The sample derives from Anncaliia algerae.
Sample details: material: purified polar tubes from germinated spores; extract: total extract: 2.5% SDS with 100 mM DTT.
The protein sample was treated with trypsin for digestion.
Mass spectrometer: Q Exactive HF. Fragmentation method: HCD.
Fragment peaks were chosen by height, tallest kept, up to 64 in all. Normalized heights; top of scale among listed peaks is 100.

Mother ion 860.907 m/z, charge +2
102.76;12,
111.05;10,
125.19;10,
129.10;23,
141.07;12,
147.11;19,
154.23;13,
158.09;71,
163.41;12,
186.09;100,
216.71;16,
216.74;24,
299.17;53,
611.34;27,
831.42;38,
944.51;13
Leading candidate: NAINGC[Carbamidomethyl]M[Oxidation]IGYSYTLK
Assignment confidence: fairly high, 90%
Elemental formula: C74H117N19O24S2; Intensity explained: 76%; Backbone bonds with an ion: 6 of 14; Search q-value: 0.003; From protein: Uncharacterized protein (H312_01666, A0A059F0Q9); Residues: 76-90
Labelled peaks: 186.09: b2; 158.09: a2; 299.17: b3; 831.42: y7; 611.34: y5; 129.10: y1-H2O; 147.11: y1; 944.51: y8